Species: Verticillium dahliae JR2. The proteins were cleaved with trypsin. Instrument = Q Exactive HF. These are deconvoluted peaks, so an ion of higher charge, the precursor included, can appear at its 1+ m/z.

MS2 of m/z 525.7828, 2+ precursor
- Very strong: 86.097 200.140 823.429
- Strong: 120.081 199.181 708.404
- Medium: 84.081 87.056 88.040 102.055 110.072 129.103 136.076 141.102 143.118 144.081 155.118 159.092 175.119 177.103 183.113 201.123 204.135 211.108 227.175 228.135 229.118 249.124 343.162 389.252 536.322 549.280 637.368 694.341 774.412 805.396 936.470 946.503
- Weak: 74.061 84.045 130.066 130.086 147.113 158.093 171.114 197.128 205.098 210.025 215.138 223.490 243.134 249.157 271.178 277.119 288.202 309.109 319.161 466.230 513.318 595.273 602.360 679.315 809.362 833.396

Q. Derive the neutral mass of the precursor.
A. 1049.551 Da, where the mass equals 2 times (m/z − 1.00728).

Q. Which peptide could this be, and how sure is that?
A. NLDATFTIR (0.99)

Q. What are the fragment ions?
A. 74.061: Imm-T; 86.097: Imm-L/I; 87.056: a1; 88.040: Imm-D; 120.081: Imm-F; 158.093: y1-NH3; 175.119: y1; 197.128: int TI-H2O; 200.140: a2; 201.123: int LD-CO; 211.108: b2-NH3; 215.138: int TI; 228.135: b2; 229.118: int LD; 249.124: int TF; 271.178: y2-NH3; 288.202: y2; 343.162: b3; 389.252: y3; 536.322: y4; 637.368: y5; 708.404: y6; 823.429: y7

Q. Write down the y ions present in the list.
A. y1, y2, y3, y4, y5, y6 and y7.